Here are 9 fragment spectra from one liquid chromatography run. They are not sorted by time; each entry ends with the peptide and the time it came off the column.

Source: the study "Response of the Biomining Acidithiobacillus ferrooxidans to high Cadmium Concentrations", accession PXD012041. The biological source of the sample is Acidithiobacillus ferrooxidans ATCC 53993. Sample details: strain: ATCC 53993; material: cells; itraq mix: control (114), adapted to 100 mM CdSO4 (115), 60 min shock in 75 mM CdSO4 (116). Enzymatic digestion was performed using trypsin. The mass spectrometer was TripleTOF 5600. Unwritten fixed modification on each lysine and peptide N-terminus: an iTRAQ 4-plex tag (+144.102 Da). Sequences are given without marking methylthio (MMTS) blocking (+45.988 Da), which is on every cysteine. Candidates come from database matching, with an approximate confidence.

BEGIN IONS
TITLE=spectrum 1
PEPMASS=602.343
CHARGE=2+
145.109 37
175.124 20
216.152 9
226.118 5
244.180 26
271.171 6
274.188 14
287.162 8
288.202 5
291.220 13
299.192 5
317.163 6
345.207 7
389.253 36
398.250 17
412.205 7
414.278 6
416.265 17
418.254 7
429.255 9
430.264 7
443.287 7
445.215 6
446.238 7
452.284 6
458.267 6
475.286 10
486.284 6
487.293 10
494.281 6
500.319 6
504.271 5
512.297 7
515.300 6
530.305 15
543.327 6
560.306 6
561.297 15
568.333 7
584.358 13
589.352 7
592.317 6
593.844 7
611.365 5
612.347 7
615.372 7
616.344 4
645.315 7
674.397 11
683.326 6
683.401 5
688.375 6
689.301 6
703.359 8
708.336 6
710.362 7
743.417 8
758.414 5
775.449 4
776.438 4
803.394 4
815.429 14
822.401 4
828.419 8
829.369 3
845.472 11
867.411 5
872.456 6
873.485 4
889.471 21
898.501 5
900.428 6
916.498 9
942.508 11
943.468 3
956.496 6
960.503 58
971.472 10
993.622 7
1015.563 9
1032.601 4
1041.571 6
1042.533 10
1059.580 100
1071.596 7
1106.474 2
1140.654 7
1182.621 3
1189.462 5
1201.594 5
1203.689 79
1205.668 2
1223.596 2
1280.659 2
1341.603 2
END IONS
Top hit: VANTLGDTLR, 99%
Labelled peaks: whole tag = 145.109; b1 = 244.180; y2-NH3 = 271.171; y2 = 288.202; y3 = 389.253; b3 = 429.255; y4 = 504.271; b4-H2O = 512.297; b4 = 530.305; y5 = 561.297; y7-NH3 = 758.414; b7 = 815.429; y8-NH3 = 872.456; y8 = 889.471; b8 = 916.498; y9-H2O = 942.508; y9-NH3 = 943.468; y9 = 960.503
RT: 62.9 min

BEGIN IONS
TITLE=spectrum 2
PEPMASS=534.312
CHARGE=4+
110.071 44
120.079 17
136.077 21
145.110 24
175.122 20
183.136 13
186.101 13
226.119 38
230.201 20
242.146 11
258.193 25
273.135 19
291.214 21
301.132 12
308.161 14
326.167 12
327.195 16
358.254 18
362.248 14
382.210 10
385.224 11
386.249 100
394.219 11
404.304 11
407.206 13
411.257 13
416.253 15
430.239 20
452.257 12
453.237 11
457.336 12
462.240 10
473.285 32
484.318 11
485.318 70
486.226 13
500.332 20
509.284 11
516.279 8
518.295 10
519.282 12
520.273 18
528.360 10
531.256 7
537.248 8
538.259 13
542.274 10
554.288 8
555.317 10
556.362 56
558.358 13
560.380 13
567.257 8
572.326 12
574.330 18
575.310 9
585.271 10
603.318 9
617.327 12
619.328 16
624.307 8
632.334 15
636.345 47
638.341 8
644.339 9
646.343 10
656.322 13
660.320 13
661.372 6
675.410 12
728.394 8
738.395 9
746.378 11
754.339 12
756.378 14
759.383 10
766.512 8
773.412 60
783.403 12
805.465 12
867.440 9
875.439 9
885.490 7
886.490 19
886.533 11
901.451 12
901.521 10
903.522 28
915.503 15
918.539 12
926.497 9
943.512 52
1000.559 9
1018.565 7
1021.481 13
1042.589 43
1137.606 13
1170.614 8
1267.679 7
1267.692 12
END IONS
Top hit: IQVAPLTPQVGIHYGQIR, 99%
Labelled peaks: H immonium = 110.071; Y immonium = 136.077; whole tag = 145.110; y1 = 175.122; internal PQ = 226.119; a1 = 230.201; b1 = 258.193; internal HY-CO = 273.135; internal HY = 301.132; a2 = 358.254; internal PQVG = 382.210; b2 = 386.249; y4 = 473.285; b3 = 485.318; a4 = 528.360; b4 = 556.362; y5-NH3 = 619.328; y5 = 636.345; y6-NH3 = 756.378; y6 = 773.412; y7 = 886.490; b16-NH3^2+ = 915.503; y8-NH3 = 926.497; y8 = 943.512; y9 = 1042.589; y11 = 1267.692
RT: 111.6 min

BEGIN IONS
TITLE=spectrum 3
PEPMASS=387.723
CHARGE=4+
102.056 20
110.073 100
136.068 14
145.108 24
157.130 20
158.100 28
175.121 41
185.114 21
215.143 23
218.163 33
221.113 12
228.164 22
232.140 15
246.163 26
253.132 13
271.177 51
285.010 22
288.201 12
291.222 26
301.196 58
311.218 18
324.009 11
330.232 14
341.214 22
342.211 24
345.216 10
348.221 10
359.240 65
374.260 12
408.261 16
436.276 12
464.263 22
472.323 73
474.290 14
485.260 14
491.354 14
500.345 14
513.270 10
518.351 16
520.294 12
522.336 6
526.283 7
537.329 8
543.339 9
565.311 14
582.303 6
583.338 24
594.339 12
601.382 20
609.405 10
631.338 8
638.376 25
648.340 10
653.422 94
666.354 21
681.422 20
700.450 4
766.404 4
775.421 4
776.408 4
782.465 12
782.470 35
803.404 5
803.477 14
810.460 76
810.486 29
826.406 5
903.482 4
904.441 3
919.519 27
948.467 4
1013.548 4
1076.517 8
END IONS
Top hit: TKYEHELALR, 99%
Labelled peaks: E immonium = 102.056; H immonium = 110.073; whole tag = 145.108; y1 = 175.121; a1 = 218.163; y2-NH3 = 271.177; y2 = 288.201; b3^2+ = 341.214; y3-NH3 = 342.211; y3 = 359.240; y4 = 472.323; b2-H2O = 500.345; b2 = 518.351; internal KYE = 565.311; a3 = 653.422; b3 = 681.422; a4 = 782.465; b4 = 810.460
RT: 46.8 min

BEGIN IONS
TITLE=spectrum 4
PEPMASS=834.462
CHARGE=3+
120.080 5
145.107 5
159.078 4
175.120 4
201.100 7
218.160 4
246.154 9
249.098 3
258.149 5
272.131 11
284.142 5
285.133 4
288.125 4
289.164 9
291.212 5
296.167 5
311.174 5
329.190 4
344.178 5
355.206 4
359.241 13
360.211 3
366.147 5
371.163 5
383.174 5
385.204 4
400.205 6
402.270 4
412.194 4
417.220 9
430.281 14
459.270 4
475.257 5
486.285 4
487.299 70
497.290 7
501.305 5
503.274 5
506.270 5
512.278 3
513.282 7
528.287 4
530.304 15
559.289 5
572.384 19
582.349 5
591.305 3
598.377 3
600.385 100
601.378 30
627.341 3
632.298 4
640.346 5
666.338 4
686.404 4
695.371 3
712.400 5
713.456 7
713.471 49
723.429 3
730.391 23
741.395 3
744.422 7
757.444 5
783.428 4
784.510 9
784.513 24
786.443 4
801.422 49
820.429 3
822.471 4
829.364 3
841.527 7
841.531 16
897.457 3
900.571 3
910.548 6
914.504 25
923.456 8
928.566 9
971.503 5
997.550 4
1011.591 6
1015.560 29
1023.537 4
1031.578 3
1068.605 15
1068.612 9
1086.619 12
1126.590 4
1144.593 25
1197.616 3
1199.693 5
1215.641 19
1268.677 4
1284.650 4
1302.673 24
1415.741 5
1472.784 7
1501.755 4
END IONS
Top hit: TLAGILAGSTGLSAETIAEALQNR, 99%
Labelled peaks: internal TG = 159.078; y1 = 175.120; a1 = 218.160; b1 = 246.154; y2-NH3 = 272.131; y2 = 289.164; b2 = 359.241; y3 = 417.220; b3 = 430.281; b4 = 487.299; y4-NH3 = 513.282; y4 = 530.304; b5 = 600.385; b6 = 713.471; y6 = 730.391; b7 = 784.510; y7 = 801.422; b8 = 841.527; a9 = 900.571; b9-H2O = 910.548; y8 = 914.504; b9 = 928.566; y9-H2O = 997.550; b10-H2O = 1011.591; y9 = 1015.560; b11-H2O = 1068.612; b11 = 1086.619; y10-H2O = 1126.590; y10 = 1144.593; y11-H2O = 1197.616; b12 = 1199.693; y11 = 1215.641; y12-H2O = 1284.650; y12 = 1302.673; y13 = 1415.741; y14 = 1472.784
RT: 181.9 min

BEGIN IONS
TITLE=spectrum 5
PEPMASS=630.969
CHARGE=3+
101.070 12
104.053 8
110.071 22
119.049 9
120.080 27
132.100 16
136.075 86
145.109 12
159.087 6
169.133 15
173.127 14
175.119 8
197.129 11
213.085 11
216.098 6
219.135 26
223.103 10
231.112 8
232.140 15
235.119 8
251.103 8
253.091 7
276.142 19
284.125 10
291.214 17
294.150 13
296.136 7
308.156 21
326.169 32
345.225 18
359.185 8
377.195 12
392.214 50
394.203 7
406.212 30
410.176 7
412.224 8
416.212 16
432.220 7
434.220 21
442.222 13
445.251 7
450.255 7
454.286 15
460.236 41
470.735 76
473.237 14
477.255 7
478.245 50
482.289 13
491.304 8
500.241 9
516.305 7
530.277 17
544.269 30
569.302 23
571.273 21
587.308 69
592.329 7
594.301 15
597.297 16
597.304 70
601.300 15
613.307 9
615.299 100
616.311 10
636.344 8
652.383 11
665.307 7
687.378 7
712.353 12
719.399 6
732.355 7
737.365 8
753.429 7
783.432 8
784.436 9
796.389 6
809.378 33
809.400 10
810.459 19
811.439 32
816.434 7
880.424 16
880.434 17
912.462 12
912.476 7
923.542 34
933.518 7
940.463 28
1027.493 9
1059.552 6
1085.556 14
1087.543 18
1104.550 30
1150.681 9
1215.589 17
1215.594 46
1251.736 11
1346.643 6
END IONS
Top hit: MTTHPVEFQMYYSL, 99%
Labelled peaks: Q immonium = 101.070; M immonium = 104.053; H immonium = 110.071; F immonium = 120.080; y1 = 132.100; Y immonium = 136.075; whole tag = 145.109; internal PV-CO = 169.133; internal PV = 197.129; y2 = 219.135; internal HP = 235.119; internal YS = 251.103; b4^2+ = 308.156; internal PVE = 326.169; b2-H2O = 359.185; b2 = 377.195; b6^2+ = 406.212; a3 = 450.255; b3-H2O = 460.236; b7^2+ = 470.735; internal PVEF = 473.237; b3 = 478.245; b8^2+ = 544.269; a4 = 587.308; b4-H2O = 597.297; internal PVEFQ = 601.300; b4 = 615.299; b10-NH3^2+ = 665.307; b5 = 712.353; a6 = 783.432; b6 = 811.439; a7 = 912.476; b7 = 940.463; b8 = 1087.543; b9 = 1215.594; b10 = 1346.643
RT: 126.5 min

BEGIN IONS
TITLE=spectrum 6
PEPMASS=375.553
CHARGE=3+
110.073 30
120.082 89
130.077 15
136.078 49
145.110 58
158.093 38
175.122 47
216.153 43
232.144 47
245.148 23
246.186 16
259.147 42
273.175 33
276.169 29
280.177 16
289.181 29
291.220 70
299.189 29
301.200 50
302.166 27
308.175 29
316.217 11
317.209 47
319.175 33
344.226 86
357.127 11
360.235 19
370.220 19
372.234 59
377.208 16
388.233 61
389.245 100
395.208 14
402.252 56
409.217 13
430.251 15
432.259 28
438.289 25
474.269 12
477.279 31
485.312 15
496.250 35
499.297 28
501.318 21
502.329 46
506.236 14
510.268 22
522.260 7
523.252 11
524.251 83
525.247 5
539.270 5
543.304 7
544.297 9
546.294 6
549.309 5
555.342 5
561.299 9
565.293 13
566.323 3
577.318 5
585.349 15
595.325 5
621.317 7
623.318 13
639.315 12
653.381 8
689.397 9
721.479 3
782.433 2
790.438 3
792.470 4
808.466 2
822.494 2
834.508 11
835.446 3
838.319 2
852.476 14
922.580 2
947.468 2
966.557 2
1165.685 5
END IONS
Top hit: YSEVIITR, 99%
Labelled peaks: y2-NH3^2+ = 130.077; Y immonium = 136.078; whole tag = 145.110; y1-NH3 = 158.093; y1 = 175.122; y2-NH3 = 259.147; y2 = 276.169; a1 = 280.177; y5^2+ = 301.200; b1 = 308.175; y3-NH3 = 372.234; y3 = 389.245; b2 = 395.208; y4-NH3 = 485.312; a3 = 496.250; y4 = 502.329; b3-H2O = 506.236; b3 = 524.251; a4 = 595.325; b4 = 623.318
RT: 61.6 min

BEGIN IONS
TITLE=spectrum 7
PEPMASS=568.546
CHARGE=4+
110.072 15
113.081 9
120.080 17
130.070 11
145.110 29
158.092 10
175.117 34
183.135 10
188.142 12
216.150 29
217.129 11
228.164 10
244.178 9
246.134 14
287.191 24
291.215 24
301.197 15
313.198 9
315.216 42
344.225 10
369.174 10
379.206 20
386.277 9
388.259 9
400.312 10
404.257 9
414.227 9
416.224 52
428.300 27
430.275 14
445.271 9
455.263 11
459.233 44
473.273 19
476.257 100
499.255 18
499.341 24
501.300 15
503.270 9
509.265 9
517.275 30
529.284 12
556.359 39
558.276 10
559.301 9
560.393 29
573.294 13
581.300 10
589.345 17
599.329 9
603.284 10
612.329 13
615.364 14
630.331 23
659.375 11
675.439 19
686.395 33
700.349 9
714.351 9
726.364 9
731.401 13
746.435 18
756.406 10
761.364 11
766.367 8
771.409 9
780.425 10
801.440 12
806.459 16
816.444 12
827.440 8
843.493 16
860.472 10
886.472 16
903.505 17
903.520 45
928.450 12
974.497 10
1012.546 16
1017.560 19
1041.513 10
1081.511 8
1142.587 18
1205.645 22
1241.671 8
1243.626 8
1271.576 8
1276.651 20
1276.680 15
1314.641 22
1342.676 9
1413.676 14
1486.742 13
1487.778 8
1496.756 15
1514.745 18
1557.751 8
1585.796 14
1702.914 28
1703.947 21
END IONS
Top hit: VGDTLTEQDRPASAPLPGFR, 99%
Labelled peaks: F immonium = 120.080; whole tag = 145.110; y1-NH3 = 158.092; y1 = 175.117; b1 = 244.178; b2 = 301.197; y3 = 379.206; y8-NH3^2+ = 414.227; b3 = 416.224; y4-NH3 = 459.233; y4 = 476.257; b4-H2O = 499.255; b4 = 517.275; y5 = 589.345; b10^2+ = 630.331; y6 = 686.395; b12^2+ = 714.351; b6 = 731.401; y8-NH3 = 827.440; y10 = 1012.546; b13-H2O = 1496.756; b13 = 1514.745; b14 = 1585.796
RT: 92.6 min

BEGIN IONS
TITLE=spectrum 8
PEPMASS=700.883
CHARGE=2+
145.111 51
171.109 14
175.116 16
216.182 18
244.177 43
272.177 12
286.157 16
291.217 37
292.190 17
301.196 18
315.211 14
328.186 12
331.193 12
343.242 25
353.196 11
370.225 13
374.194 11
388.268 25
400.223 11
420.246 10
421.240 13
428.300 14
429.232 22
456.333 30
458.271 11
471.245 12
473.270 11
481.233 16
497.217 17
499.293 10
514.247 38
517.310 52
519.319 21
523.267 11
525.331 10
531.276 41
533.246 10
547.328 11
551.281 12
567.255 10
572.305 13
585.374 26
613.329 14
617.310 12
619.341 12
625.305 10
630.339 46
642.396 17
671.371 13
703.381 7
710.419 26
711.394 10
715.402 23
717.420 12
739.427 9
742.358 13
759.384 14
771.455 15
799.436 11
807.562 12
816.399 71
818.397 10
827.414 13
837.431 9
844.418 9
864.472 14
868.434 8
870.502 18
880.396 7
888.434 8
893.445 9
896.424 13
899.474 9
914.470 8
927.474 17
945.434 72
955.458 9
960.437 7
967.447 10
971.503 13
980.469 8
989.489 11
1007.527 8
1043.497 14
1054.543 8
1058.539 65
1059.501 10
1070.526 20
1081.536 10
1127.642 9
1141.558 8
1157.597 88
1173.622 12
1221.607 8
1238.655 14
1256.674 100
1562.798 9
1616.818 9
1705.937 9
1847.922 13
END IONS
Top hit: VVLEGEVPMQR, 99%
Labelled peaks: y1 = 175.116; a1 = 216.182; b1 = 244.177; b2 = 343.242; b3 = 456.333; y4-NH3 = 514.247; y4 = 531.276; b4 = 585.374; y5 = 630.339; b5 = 642.396; y6-NH3 = 742.358; y6 = 759.384; y7 = 816.399; b7 = 870.502; y8 = 945.434; y9 = 1058.539; y10 = 1157.597
RT: 79.1 min

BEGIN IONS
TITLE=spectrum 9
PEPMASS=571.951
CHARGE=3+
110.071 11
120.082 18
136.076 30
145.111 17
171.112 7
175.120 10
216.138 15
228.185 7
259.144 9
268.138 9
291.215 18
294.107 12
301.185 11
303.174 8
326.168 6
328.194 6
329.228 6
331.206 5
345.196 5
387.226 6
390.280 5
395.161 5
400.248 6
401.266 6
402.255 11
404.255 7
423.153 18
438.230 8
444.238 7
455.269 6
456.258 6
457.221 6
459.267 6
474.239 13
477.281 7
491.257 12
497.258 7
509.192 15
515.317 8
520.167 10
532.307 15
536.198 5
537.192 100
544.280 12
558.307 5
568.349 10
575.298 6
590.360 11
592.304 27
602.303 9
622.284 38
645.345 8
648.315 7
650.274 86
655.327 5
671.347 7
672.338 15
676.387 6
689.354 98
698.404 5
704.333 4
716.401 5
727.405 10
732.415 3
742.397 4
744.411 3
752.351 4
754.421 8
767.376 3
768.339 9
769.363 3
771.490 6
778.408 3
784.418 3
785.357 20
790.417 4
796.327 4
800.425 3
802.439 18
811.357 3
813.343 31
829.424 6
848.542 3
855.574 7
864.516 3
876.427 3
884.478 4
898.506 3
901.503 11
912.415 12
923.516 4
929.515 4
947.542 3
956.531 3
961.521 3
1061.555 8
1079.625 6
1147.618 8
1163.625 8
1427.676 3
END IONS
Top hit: CENLYVLPTSQTR, 99%
Labelled peaks: Y immonium = 136.076; whole tag = 145.111; y1 = 175.120; y2-NH3 = 259.144; b1 = 294.107; a2 = 395.161; b2 = 423.153; y4-NH3 = 474.239; y4 = 491.257; a3 = 509.192; b3-NH3 = 520.167; b3 = 537.192; y5 = 592.304; a4 = 622.284; b4 = 650.274; y6-H2O = 671.347; y6-NH3 = 672.338; y6 = 689.354; y7-H2O = 784.418; b5-NH3 = 796.327; y7 = 802.439; b5 = 813.343; y8-NH3 = 884.478; y8 = 901.503; b6 = 912.415
RT: 99.5 min